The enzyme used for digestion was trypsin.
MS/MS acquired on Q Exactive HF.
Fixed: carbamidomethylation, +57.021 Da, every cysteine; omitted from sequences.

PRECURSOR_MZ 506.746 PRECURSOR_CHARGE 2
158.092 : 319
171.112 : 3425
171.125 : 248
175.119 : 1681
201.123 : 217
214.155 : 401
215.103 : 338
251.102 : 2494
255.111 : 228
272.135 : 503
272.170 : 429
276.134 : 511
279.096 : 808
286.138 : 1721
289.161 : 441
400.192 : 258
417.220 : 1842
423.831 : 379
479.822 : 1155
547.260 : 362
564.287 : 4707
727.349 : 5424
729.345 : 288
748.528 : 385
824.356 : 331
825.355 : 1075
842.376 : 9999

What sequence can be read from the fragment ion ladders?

Neutral mass 1011.477 Da (precursor m/z 506.746, 2+).

The y series is read from the C-terminus and starts from water plus a proton (19.018):
y1 175.119: +156.101 = R
y2 289.161: +114.042 = N
y3 417.220: +128.059 = Q
y4 564.287: +147.067 = F
y5 727.349: +163.062 = Y
y6 842.376: +115.027 = D
End of the y ladder to MH+: 170.11 = maybe A + V, or G + L/I; order not shown

Reading from the N-terminal end, the b series starts at a proton (1.007):
b2 171.112: +170.105 = maybe A + V, or G + L/I; order not shown
b3 286.138: +115.026 = D

Partial sequence: (170.105 Da)DYFQNR.

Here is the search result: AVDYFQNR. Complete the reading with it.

AV weighs 170.106, for the gap of 170.105.
Its calculated mass is 1011.477 Da, and the precursor gives 1011.477.

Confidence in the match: 0.99
Marked peaks: 158.092 [y1-NH3+]; 171.112 [b2+]; 175.119 [y1+]; 215.103 [internal VD]; 251.102 [internal DY-CO]; 272.135 [y2-NH3+]; 276.134 [internal FQ]; 279.096 [internal DY]; 286.138 [b3+]; 289.161 [y2+]; 400.192 [y3-NH3+]; 417.220 [y3+]; 547.260 [y4-NH3+]; 564.287 [y4+]; 727.349 [y5+]; 825.355 [y6-NH3+]; 842.376 [y6+]